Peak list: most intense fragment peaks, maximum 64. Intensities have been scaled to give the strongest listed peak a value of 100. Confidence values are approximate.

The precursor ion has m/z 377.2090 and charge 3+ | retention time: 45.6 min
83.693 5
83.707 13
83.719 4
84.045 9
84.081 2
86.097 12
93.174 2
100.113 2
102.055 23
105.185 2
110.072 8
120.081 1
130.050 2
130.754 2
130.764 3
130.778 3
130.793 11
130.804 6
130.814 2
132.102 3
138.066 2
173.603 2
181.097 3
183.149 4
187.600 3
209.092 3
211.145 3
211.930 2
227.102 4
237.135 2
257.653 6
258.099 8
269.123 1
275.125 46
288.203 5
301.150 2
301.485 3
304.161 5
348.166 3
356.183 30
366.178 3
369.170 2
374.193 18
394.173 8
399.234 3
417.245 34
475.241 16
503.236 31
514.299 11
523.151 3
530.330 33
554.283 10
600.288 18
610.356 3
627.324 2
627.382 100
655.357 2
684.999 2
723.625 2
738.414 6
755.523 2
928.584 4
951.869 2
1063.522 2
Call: HHVEPLERL (high, 99%)
Chemical formula: C50H80N16O14
Theoretical neutral mass: 1128.6040 Da
Source protein: Serpin H1 (SERPINH1, P50454)
Position in protein: 273-281
Organism: Homo sapiens
Neutral mass: 1128.605 Da
Residues whose order the peaks leave open: none
Peak annotations: imm. E-18 84.045, imm. L/I 86.097, imm. E 102.055, imm. H 110.072, y1 132.102, b2^2 138.066, int PL-28 183.149, b3^2 187.600, int EP-18 209.092, int PL 211.145, int EP 227.102, int HV 237.135, b2 275.125, y2 288.203, int HVE-18 348.166, b3-18 356.183, int HVE 366.178, b3 374.193, y3-18 399.234, y3 417.245, a4 475.241, b4 503.236, y4 530.330, b5 600.288, y5-17 610.356, y5 627.382, y6-18 738.414

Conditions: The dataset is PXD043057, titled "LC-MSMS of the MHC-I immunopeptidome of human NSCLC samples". The material is from Homo sapiens. Recorded for this sample: material: lung tumor tissue; clinical group: non-small cell lung carcinoma; extract: MHC class I immunoprecipitation (W6/32), eluted peptides. Undigested sample; no protease applied. Data were collected on orbitrap.